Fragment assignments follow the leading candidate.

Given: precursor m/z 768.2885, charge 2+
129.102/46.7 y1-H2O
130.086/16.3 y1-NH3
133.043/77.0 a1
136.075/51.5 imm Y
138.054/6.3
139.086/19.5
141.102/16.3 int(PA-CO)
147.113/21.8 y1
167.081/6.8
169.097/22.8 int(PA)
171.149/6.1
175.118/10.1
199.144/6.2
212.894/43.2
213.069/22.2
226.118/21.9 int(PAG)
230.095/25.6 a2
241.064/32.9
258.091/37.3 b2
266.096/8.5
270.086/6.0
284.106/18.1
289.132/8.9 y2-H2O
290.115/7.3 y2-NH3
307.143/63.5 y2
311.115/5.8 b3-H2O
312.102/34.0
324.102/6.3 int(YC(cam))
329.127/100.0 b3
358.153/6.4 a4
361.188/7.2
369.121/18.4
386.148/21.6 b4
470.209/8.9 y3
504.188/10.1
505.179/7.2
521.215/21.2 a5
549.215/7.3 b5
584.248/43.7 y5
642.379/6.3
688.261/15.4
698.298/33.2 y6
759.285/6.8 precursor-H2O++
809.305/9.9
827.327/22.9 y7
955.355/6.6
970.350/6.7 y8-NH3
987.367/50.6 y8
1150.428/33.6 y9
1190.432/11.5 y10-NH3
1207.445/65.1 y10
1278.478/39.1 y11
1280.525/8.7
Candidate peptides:
1) C(cam)PAGYC(cam)ENGGYC(cam)K - 0.99
Mods: carbamidomethylation on C1, carbamidomethylation on C6 and carbamidomethylation on C12
Chemical formula: C62H90N18O22S3
Precursor mass error: -1.0 ppm
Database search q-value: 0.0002
Neutral mass: 1534.562 Da
Residues whose order the peaks leave open: C1-P2

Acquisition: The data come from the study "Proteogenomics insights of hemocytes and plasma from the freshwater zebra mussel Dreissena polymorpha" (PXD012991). Taxonomy: Dreissena polymorpha. Peptides were produced with trypsin as the protease. Data were collected on Q Exactive.